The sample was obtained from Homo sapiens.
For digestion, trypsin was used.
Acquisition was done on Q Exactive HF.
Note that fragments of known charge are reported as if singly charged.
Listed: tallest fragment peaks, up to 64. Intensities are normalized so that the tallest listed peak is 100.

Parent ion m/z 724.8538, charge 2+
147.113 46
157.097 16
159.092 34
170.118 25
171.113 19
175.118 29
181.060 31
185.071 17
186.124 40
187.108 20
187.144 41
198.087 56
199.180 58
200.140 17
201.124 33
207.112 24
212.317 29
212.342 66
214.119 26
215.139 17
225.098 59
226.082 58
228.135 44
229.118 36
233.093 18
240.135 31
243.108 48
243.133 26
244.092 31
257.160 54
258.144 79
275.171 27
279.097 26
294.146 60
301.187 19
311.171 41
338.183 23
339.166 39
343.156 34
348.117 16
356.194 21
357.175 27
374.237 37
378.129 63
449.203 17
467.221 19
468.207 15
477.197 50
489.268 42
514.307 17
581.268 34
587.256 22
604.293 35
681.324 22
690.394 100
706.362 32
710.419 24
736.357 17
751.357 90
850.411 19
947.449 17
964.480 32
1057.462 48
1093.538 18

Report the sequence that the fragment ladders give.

At charge 2+, a precursor m/z of 724.8538 gives a neutral mass of 1447.693 Da.

The y ladder begins at 19.018 (water plus a proton) and is read from the C-terminus:
y1 147.113: +128.095 = K
y2 275.171: +128.058 = Q
y3 374.237: +99.066 = V
y4 489.268: +115.031 = D
y5 604.293: +115.025 = D
y6 751.357: +147.064 = F
y8 964.480: +213.123 = possibly G + R, or N + V (order not shown)
y9 1093.538: +129.058 = E
Remainder from the last y ion to MH+: 355.16 = a stretch of undetermined residues

Take a proton (1.007) as the start and read the b series from the N-terminus:
b2 243.108: +242.101 = possibly N + Q (order not shown)
b3 356.194: +113.086 = L/I

Sequence with mass gaps: (242.101 Da)LE(213.123 Da)FDDVQK. L stands for leucine or isoleucine, which have the same mass.

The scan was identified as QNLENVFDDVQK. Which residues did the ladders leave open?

- QN: calculated 242.102, observed 242.101
- NV: calculated 213.111, observed 213.123
Peptide mass: 1447.694 Da (calculated).

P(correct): 99%
Fragment ions: 147.11 y1, 225.10 b2-H2O, 226.08 b2-NH3, 243.11 b2, 257.16 y2-H2O, 258.14 y2-NH3, 275.17 y2, 338.18 b3-H2O, 339.17 b3-NH3, 356.19 b3, 357.18 internal NLE, 374.24 y3, 378.13 internal FDD, 467.22 b4-H2O, 468.21 b4-NH3, 477.20 internal VFDD, 489.27 y4, 581.27 b5-H2O, 587.26 y5-NH3, 604.29 y5, 681.32 b6-NH3, 751.36 y6, 947.45 y8-NH3, 964.48 y8, 1057.46 b9-H2O, 1093.54 y9